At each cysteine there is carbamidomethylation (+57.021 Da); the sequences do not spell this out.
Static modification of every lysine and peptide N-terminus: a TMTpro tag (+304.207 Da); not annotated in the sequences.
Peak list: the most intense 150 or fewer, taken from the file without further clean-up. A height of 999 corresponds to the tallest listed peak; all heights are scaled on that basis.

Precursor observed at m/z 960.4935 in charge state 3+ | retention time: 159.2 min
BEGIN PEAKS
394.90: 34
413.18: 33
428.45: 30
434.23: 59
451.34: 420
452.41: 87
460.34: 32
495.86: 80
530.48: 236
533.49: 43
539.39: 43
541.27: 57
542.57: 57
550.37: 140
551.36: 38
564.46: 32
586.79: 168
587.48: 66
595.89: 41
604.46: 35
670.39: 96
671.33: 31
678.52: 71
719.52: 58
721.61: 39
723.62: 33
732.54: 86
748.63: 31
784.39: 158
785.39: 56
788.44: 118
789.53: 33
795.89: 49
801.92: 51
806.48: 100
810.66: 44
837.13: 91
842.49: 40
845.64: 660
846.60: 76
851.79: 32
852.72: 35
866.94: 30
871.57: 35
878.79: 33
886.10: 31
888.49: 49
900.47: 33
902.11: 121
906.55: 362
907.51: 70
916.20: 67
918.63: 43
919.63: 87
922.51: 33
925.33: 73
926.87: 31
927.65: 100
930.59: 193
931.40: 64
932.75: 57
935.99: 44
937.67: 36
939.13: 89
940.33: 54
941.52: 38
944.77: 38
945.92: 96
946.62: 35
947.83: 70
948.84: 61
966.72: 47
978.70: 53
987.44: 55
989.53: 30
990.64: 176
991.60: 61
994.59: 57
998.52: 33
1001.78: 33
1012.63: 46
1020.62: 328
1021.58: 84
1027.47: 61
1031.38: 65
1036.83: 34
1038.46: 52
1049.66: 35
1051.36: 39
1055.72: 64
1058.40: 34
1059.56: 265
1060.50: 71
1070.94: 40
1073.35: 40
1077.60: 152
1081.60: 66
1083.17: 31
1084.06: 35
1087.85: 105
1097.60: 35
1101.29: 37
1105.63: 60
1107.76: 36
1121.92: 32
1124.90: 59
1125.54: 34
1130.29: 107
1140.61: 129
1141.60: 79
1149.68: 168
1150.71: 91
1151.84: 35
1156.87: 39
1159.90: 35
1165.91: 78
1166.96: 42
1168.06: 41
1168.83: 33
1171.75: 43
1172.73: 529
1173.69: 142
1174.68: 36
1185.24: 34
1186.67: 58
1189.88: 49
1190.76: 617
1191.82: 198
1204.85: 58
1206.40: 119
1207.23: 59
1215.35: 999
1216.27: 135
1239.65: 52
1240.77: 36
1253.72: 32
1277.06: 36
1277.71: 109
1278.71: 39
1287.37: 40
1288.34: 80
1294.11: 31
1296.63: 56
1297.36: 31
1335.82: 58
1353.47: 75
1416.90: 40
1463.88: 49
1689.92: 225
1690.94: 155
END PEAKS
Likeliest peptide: EVADSLASLPEWQENPMQVYLR
ID confidence: almost certain
Formula: C122[13C]7H200N30[15N]2O40S | Calculated monoisotopic mass: 2878.4496 Da | Precursor mass error: +3.2 ppm | Intensity explained: 54% | Cleavages seen: 15 of 21 | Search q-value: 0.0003 | Source protein: TRPM8 channel-associated factor 2 (TCAF2, A6NFQ2) | Measured neutral mass: 2878.459 Da
Explained peaks: 1215.35 = b19^2+, 845.64 = y13^2+, 1190.76 = b9, 1172.73 = b9-H2O, 451.34 = y3, 906.55 = y7, 1020.62 = y8, 1059.56 = b8-H2O, 1689.92 = y13, 1191.82 = b9 13C, 930.59 = b14^2+, 990.64 = b7, 1149.68 = y9, 1690.94 = y13 13C, 1077.60 = b8, 1173.69 = b9-H2O 13C, 550.37 = y4, 902.11 = y14^2+, 1206.40 = b19-H2O^2+, 1277.71 = y10, 806.48 = b5, 945.92 = y15^2+, 1150.71 = y9 13C, 919.63 = b6, 452.41 = y3 13C, 732.54 = y11^2+, 1021.58 = y8 13C, 678.52 = y5, 1060.50 = b8-H2O 13C, 907.51 = y7 13C, 991.60 = b7 13C, 719.52 = b4, 1463.88 = y11, 1416.90 = b11, 1278.71 = y10 13C, 551.36 = y4 13C, 604.46 = b3

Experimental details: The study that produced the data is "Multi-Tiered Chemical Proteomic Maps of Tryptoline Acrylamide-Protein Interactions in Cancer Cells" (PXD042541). Species of origin: Homo sapiens. The sample: strain: Ramos; material: cells. Proteins were digested with trypsin. MS2 fragmentation method: CID. Low-resolution MS/MS; allow 0.5 m/z on fragment masses.